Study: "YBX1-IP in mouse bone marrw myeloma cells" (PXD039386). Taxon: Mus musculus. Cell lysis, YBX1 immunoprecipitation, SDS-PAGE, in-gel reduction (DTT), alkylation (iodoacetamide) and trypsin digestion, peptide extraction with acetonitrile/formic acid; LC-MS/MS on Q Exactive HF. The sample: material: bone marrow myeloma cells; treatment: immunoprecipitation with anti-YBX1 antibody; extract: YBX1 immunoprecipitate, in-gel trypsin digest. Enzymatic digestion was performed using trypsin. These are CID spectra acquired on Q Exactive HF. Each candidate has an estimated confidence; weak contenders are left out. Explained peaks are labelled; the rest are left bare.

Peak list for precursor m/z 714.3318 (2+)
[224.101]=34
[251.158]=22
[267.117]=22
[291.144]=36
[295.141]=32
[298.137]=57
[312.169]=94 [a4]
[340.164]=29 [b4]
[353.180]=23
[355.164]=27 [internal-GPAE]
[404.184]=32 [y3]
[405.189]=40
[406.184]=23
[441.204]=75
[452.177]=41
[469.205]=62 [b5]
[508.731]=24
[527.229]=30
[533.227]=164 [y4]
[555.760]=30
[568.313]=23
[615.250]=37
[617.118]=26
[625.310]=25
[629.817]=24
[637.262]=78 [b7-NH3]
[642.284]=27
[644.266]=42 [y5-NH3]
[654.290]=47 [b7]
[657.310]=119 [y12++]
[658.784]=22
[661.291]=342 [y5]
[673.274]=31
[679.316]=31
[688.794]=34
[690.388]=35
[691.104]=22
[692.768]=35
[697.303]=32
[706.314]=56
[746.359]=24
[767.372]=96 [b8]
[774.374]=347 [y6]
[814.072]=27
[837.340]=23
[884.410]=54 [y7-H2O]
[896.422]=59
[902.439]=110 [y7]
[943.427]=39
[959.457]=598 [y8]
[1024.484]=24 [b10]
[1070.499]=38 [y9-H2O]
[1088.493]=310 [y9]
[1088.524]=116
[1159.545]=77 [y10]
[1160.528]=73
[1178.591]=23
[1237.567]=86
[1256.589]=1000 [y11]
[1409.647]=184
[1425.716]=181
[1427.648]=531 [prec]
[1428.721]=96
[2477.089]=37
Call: [Carbamidomethyl]-GGPAEGQLQENDR, leaning
Measured neutral mass: 1426.649 Da